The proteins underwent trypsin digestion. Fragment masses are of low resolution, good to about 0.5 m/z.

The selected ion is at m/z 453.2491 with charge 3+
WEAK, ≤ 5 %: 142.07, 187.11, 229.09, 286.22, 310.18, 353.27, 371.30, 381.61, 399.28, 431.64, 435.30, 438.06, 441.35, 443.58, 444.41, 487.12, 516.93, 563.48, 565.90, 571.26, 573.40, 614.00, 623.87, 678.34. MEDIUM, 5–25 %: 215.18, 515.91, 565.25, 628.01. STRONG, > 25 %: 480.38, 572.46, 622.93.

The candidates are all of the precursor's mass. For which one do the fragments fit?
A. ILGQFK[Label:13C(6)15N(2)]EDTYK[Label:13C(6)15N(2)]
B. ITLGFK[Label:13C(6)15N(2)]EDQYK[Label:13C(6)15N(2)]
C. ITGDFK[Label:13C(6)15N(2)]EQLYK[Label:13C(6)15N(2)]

B
Count of matched b and y ions: 2 for A, 6 for B and 4 for C.

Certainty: confident, 99%
What each peak is: 187.11 [a2], 215.18 [b2], 515.91 [y8^2], 572.46 [y9^2], 614.00 [y10-18^2], 622.93 [y10^2]